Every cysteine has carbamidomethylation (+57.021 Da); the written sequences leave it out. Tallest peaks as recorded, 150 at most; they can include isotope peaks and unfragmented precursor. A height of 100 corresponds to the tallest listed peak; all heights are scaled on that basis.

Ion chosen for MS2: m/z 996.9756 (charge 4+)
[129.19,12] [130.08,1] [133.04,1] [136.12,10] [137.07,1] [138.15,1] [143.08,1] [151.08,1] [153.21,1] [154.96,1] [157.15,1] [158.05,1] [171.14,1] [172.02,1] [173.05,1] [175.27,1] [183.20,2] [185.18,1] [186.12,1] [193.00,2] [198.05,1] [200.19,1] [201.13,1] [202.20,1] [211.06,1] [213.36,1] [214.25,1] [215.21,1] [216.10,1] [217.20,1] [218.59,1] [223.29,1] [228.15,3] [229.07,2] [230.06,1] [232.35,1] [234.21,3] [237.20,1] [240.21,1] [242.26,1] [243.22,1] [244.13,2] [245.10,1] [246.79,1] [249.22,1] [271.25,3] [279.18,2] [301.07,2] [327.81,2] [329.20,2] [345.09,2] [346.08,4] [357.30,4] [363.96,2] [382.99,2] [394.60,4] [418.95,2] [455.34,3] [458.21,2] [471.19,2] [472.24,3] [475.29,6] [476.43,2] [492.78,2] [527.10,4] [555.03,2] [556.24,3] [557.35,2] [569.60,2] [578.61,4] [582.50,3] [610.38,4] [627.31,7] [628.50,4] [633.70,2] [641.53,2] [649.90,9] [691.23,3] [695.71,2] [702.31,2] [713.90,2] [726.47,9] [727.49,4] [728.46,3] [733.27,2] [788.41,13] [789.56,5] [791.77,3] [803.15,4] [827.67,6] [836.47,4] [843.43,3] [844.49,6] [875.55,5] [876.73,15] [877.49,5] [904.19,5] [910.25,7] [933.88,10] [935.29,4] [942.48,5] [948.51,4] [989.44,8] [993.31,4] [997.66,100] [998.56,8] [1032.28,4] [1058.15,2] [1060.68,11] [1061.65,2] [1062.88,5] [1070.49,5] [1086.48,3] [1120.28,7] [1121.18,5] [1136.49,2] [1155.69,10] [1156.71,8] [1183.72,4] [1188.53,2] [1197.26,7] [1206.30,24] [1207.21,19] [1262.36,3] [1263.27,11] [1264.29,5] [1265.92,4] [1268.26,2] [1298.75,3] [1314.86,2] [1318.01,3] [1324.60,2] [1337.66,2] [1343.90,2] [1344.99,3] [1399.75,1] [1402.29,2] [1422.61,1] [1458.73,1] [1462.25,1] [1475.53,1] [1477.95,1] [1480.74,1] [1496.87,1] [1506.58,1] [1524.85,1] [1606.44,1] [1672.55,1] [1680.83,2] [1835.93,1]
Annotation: y1 +R at 175.27, y4 +ENG at 475.29, y6 +TD at 691.23, y7 +P at 788.41, y8 +S at 875.55, y9 +N at 989.44, y11 +QA at 1188.53, y19 2+ at 1062.88, y21 2+ +AD at 1155.69, y22 2+ +T at 1206.30, b2 +KV at 228.15, b3 +E at 357.30, b6 +NGV at 627.31, b7 +V at 726.47, b7 2+ at 363.96, b9 +TD at 942.48, b10 +Q at 1070.49, b11 +I at 1183.72, b12 +D at 1298.75, b12 2+ at 649.90, b19 2+ at 1060.68, b23 3+ at 876.73, y2-H2O at 214.25, y2-NH3 at 215.21, y4-NH3 at 458.21, y22-H2O 2+ at 1197.26, b6-NH3 at 610.38, a2 at 200.19, Imm-Y at 136.12, y4 13C at 476.43, b7 13C at 727.49, y7 13C at 789.56
Candidates, best first:
* KVENGVVTDQIDYLTADEEDRHVVAQANSPTDENGR (99%)
Modifications: none | Elemental formula: C165H262N50O65 | Precursor mass error: -0.0 ppm | Bond coverage: 20 of 35 | Source protein: DNA-directed RNA polymerase subunit beta (rpoB, P60281) | Position in protein: 509-544 | Measured neutral mass: 3983.873 Da

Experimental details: The sample derives from Mycolicibacterium smegmatis. Conditions of this sample: material: whole cells; medium: Middlebrook 7H9; time: mid-exponential phase (OD600 0.8); genotype: wild type. The sample was digested using trypsin. Instrument = Orbitrap Fusion. Fragment tolerance: 0.5 m/z.